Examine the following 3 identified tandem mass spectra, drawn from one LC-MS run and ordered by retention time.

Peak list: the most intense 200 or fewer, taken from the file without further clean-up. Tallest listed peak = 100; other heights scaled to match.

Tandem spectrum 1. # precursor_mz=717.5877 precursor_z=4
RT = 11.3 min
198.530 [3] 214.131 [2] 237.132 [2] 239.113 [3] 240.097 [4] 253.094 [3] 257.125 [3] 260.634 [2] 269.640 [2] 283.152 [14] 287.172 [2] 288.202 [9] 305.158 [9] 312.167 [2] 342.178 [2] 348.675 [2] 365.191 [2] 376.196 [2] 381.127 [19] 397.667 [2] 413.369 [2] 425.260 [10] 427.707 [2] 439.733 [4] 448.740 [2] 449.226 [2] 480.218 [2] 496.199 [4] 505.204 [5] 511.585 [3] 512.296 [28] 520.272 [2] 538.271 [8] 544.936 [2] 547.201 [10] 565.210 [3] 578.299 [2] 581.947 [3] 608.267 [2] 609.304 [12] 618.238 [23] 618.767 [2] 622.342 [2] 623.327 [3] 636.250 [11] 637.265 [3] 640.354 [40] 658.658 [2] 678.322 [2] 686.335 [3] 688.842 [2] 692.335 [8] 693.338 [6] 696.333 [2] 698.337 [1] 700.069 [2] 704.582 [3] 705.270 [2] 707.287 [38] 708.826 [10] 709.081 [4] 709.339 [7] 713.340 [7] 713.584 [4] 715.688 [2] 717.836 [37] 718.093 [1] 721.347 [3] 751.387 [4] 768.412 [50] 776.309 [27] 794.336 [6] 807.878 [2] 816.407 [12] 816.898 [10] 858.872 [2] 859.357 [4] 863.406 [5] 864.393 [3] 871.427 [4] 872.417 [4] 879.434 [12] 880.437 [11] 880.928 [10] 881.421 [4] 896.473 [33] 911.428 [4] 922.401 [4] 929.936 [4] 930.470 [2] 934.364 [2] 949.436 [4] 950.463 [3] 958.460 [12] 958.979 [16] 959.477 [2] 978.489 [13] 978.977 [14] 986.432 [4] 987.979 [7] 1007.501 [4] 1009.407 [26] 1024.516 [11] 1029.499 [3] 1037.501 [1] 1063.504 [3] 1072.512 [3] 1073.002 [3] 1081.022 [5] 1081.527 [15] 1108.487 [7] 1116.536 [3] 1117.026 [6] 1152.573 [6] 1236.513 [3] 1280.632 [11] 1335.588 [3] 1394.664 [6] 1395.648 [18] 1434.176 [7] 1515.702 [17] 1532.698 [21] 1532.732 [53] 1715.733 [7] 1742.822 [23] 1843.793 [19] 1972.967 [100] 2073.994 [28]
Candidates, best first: {"GRS(ph)PSAASTGGVQVHDQQQQQQSHIR": 0.95}
PTMs: phosphorylation on S3; Calculated mass: 2866.3220 Da; Residues the ladder does not order: G1-R2, P4-S5, I25-R26
Ion assignments: [(1972.967, "y17+"), (1532.732, "y12+"), (768.412, "y6+"), (640.354, "y5+"), (707.287, "b7+"), (896.473, "y7+"), (512.296, "y4+"), (2073.994, "y18+"), (776.309, "b8-H2O+"), (1009.407, "b11+"), (1742.822, "y14-NH3+"), (618.238, "b6-H2O+"), (1843.793, "b18+"), (381.127, "b3+"), (1395.648, "y11+"), (1515.702, "y12-NH3+"), (283.152, "b3-H3PO4+"), (978.489, "y17-NH3++"), (879.434, "y7-NH3+"), (609.304, "b7-H3PO4+"), (958.460, "y16++"), (816.407, "y13++"), (1024.516, "y8+"), (1280.632, "y10+"), (636.250, "b6+"), (880.437, "y7-NH3+ 13C"), (547.201, "b5-H2O+"), (425.260, "y3+"), (288.202, "y2+"), (305.158, "b7-H3PO4++"), (538.271, "b6-H3PO4+"), (1715.733, "b17+"), (1108.487, "b12+"), (713.340, "precursor-NH3++++"), (1152.573, "y9+"), (794.336, "b16++"), (505.204, "b11++"), (1081.022, "y19++"), (751.387, "y6-NH3+"), (439.733, "y7-H2O++"), (713.584, "precursor-NH3++++ 13C"), (911.428, "b11-H3PO4+"), (986.432, "b19++"), (496.199, "b11-H2O++"), (871.427, "y14-H2O++"), (1007.501, "y8-NH3+"), (922.401, "b18++"), (1072.512, "y19-NH3++"), (511.585, "y12+++"), (623.327, "y5-NH3+"), (1236.513, "b13+"), (565.210, "b5+"), (1116.536, "y20++"), (257.125, "internal-QQ"), (253.094, "internal-HD"), (1335.588, "b14+"), (807.878, "y13-NH3++"), (696.333, "b8-H3PO4+"), (622.342, "y5-H2O+"), (934.364, "b10-H2O+"), (480.218, "internal-QVHD"), (448.740, "y7++"), (348.675, "b8-H3PO4++"), (397.667, "b8++"), (269.640, "b6-H3PO4++"), (618.767, "b13++"), (342.178, "y8+++"), (312.167, "y5-NH3++"), (237.132, "internal-VH"), (427.707, "b10-H3PO4++"), (376.196, "y6-NH3++"), (365.191, "internal-QVH"), (214.131, "b2+"), (1037.501, "y18++"), (698.337, "y11++")]

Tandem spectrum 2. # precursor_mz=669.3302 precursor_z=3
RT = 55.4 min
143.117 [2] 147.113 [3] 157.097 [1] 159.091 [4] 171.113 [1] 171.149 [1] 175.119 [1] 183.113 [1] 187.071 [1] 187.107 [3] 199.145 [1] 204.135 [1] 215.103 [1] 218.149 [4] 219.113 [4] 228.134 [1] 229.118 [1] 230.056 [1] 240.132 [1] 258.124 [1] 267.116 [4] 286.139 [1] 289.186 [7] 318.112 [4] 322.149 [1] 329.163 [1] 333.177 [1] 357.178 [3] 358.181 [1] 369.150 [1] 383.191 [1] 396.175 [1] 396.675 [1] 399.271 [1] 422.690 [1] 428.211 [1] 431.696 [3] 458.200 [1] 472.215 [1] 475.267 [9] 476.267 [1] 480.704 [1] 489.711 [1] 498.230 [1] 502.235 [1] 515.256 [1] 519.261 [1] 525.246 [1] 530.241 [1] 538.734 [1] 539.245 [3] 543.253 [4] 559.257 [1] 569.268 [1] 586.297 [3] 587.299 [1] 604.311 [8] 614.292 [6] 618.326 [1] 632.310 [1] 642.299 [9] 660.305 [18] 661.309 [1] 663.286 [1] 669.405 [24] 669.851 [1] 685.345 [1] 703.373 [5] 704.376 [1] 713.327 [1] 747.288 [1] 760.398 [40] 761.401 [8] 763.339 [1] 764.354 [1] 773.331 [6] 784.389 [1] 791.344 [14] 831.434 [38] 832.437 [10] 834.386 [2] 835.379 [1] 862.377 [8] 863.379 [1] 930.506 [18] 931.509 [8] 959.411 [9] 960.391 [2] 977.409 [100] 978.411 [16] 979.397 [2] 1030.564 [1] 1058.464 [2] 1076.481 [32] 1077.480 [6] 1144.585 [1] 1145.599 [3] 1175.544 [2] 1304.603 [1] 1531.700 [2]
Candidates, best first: {"RSNGSGTMADVVAGVEWAAK": 0.99}
PTMs: none; Calculated mass: 2004.9687 Da; Cleavage: one end was not made by the enzyme; Residues the ladder does not order: R1-S5
Ion assignments: [(977.409, "b10+"), (760.398, "y7+"), (831.434, "y8+"), (1076.481, "b11+"), (930.506, "y9+"), (660.305, "b7+"), (978.411, "b10+ 13C"), (791.344, "b8+"), (832.437, "y8+ 13C"), (475.267, "y4+"), (642.299, "b7-H2O+"), (959.411, "b10-H2O+"), (761.401, "y7+ 13C"), (931.509, "y9+ 13C"), (604.311, "y5+"), (862.377, "b9+"), (289.186, "y3+"), (1077.480, "b11+ 13C"), (773.331, "b8-H2O+"), (703.373, "y6+"), (218.149, "y2+"), (318.112, "internal-MAD"), (159.091, "imm(W)"), (586.297, "y5-H2O+"), (431.696, "b9++"), (187.107, "internal-DV-CO"), (147.113, "y1+"), (357.178, "internal-AGVE"), (1058.464, "b11-H2O+"), (960.391, "b10-NH3+"), (834.386, "a9+"), (143.117, "internal-VA-CO"), (1175.544, "b12+"), (1531.700, "b16+"), (171.113, "internal-VA"), (502.235, "b5+"), (215.103, "internal-DV"), (632.310, "a7+"), (228.134, "internal-VAG"), (286.139, "internal-ADV"), (458.200, "internal-EWAA"), (171.149, "internal-VV-CO"), (229.118, "internal-VE"), (472.215, "internal-GVEW"), (1144.585, "y11+"), (422.690, "b9-H2O++"), (187.071, "internal-AD"), (538.734, "b11++"), (559.257, "b6+"), (661.309, "b7+ 13C"), (476.267, "y4+ 13C"), (157.097, "internal-GV"), (704.376, "y6+ 13C"), (199.145, "internal-VV"), (329.163, "internal-WAA"), (258.124, "internal-WA"), (396.175, "b8++"), (358.181, "internal-AGVE 13C"), (863.379, "b9+ 13C"), (587.299, "y5-H2O+ 13C")]

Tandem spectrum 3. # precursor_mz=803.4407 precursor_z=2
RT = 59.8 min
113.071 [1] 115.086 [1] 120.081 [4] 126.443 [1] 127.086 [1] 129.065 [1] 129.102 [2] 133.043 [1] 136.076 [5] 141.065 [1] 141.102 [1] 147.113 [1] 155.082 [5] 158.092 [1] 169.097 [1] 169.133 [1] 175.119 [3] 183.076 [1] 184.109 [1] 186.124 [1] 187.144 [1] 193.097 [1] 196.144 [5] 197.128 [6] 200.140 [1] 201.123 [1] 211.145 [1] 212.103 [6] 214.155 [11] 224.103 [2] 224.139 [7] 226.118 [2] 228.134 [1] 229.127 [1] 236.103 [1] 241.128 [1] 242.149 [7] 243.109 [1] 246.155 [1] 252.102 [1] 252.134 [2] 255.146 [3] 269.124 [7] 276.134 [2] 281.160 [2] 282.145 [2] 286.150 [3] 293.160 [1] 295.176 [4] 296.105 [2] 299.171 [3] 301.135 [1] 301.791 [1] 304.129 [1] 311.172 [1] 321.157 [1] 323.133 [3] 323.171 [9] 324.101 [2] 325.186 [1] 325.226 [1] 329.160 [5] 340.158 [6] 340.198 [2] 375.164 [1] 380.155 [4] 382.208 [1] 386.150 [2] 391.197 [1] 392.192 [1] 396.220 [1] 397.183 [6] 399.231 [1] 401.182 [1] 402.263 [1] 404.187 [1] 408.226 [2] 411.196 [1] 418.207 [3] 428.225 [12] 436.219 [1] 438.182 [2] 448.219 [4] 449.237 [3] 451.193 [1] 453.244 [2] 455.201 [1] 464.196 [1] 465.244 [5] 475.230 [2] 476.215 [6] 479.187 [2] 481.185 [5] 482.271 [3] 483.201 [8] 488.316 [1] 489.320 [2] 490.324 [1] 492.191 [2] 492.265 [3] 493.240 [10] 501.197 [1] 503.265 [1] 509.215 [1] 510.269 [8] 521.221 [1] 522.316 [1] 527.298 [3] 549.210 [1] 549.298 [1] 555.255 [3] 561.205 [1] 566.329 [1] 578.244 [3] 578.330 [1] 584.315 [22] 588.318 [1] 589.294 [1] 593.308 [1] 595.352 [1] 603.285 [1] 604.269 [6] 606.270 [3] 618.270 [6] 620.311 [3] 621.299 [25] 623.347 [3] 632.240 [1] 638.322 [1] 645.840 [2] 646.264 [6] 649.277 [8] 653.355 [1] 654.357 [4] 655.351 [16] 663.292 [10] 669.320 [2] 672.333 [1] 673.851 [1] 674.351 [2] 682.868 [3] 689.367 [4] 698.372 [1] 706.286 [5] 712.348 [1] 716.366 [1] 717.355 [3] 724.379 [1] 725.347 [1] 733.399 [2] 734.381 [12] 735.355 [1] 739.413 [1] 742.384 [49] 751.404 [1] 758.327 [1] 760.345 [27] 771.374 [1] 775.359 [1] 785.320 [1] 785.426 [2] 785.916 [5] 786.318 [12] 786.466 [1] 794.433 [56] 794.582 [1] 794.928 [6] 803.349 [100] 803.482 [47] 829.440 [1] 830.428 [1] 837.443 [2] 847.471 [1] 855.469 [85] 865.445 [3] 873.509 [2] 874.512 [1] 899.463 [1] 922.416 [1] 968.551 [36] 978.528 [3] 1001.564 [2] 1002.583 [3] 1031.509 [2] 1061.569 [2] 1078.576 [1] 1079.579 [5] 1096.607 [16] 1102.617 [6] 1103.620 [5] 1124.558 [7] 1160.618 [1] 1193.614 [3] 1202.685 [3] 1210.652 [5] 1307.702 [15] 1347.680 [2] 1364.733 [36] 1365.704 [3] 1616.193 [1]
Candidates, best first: {"QLGPNQILSAGVVD(-h2o)GR": 0.85, "something unlisted": 0.15}
PTMs: dehydration on D14; Calculated mass: 1604.8635 Da; Residues the ladder does not order: D14-G15
Ion assignments: [(855.469, "y9+"), (794.433, "precursor-H2O++"), (742.384, "y8+"), (968.551, "y10+"), (1364.733, "y14+"), (621.299, "b6-NH3+"), (584.315, "y6+"), (1096.607, "y11+"), (655.351, "y7+"), (1307.702, "y13+"), (734.381, "b7-NH3+"), (428.225, "y4+"), (214.155, "a2+"), (493.240, "b5-NH3+"), (510.269, "b5+"), (269.124, "internal-GPN"), (242.149, "b2+"), (224.139, "b2-H2O+"), (794.928, "precursor-H2O++ 13C"), (212.103, "internal-PN"), (397.183, "internal-GPNQ"), (1210.652, "y12+"), (1079.579, "b11+"), (329.160, "y3+"), (155.082, "internal-GP"), (654.357, "y13++"), (527.298, "y5+"), (482.271, "a5+"), (299.171, "b3+"), (620.311, "b6-H2O+"), (175.119, "y1+"), (682.868, "y14++"), (282.145, "b3-NH3+"), (1061.569, "b11-H2O+"), (674.351, "y14-NH3++"), (645.840, "y13-NH3++"), (281.160, "b3-H2O+"), (453.244, "internal-PNQI"), (733.399, "b7-H2O+"), (127.086, "internal-GP-CO"), (129.065, "internal-AG"), (847.471, "b8-NH3+"), (724.379, "y8-H2O+"), (638.322, "b6+"), (158.092, "y1-NH3+"), (243.109, "internal-NQ"), (201.123, "internal-LS"), (739.413, "y15++"), (382.208, "internal-LGPN"), (566.329, "internal-PNQIL"), (411.196, "y4-NH3+"), (228.134, "internal-AGV"), (751.404, "b7+"), (396.220, "b4+"), (184.109, "internal-PN-CO")]

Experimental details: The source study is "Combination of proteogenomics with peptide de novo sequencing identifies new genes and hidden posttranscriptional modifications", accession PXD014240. The specimen is from Sordaria macrospora. Experimental condition: strain: R19027 (wild type); genotype: wild type; genome: PRJNA391581; material: mycelium; time: 7 days; medium: BMM liquid medium; method: trypsin digestion, pH 8. Digestion: trypsin.